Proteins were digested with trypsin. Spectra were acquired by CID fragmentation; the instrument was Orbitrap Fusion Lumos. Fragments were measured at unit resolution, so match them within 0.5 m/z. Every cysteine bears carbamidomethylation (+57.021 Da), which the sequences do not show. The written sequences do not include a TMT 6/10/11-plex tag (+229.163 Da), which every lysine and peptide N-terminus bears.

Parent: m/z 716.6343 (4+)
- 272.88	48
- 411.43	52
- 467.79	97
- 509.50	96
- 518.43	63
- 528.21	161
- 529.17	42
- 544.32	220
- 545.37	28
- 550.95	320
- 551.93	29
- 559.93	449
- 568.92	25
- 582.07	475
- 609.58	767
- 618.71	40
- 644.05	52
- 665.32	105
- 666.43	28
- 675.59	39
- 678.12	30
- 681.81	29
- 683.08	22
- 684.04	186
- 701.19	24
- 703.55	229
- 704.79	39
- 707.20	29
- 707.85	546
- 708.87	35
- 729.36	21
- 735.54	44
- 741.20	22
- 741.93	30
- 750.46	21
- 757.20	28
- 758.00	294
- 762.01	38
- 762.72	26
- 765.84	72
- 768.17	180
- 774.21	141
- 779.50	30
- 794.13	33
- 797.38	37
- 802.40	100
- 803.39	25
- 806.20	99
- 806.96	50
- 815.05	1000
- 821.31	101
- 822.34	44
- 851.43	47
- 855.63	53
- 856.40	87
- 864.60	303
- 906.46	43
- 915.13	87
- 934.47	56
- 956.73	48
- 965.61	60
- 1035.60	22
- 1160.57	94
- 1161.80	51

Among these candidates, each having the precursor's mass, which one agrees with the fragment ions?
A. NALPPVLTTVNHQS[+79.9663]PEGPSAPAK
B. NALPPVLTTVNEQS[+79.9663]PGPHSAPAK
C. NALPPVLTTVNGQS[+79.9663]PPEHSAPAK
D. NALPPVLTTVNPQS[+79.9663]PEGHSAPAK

It's C: NALPPVLTTVNGQS[+79.9663]PPEHSAPAK. Looking at matched b and y ions, we get 16 for A, 16 for B, 18 for C and 16 for D.

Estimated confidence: 98%
Peaks accounted for:
  467.79 b7^2+
  528.21 b3
  529.17 b3 13C
  544.32 y3
  545.37 y3 13C
  582.07 y9^2+
  665.32 y10^2+
  729.36 y11^2+
  758.00 y12^2+
  765.84 y13-98^2+
  768.17 b13^2+
  802.40 b14-98^2+
  806.20 y13-18^2+ or y13-17^2+
  815.05 y13^2+
  821.31 b6 or y6-18
  864.60 y14^2+
  915.13 y15^2+
  934.47 b7
  965.61 y16^2+
  1035.60 b8
  1160.57 b20^2+ or b21-98^2+